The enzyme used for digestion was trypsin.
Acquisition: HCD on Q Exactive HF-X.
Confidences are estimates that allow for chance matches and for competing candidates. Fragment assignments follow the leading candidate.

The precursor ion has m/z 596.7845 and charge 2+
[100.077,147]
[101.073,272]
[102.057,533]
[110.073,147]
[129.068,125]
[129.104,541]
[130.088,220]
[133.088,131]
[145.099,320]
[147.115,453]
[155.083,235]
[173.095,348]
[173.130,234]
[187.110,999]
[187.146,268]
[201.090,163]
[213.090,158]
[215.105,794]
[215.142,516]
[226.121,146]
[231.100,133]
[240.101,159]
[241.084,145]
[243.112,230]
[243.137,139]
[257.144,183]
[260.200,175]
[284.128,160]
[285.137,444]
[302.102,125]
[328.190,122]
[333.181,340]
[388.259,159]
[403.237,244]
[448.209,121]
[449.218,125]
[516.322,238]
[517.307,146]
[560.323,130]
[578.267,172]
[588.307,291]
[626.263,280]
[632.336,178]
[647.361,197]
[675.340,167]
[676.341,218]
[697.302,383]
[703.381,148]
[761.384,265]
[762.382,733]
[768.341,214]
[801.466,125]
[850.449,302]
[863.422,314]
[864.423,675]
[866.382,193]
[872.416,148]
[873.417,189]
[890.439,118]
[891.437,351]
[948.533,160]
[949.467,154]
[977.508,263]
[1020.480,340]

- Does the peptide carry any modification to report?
  No, none to report.

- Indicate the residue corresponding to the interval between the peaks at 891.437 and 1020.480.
  It works out to 129.043, which fits glutamate (E) (residue mass 129.043).

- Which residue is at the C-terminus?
  Lysine (K)

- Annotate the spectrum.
  * 147.115 = y1 +K
* 403.237 = y4 +NAA
* 516.322 = y5 +I
* 647.361 = y6 +M
* 891.437 = y8 +ED
* 1020.480 = y9 +E
* 173.095 = b2 +AT
* 129.104 = y1-H2O
* 130.088 = y1-NH3
* 155.083 = b2-H2O
* 284.128 = b3-H2O
* 145.099 = a2
* 102.057 = Imm-E

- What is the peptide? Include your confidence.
  ATEEDMINAAK
Match confidence: 0.99
Probable co-eluting peptide: HFPDEAAEQEDEGAIK (3+), giving y2 260.200, b2 285.137, y4 388.259, y5 517.307, b5 626.263, y6 632.336, b6 697.302, b7 768.341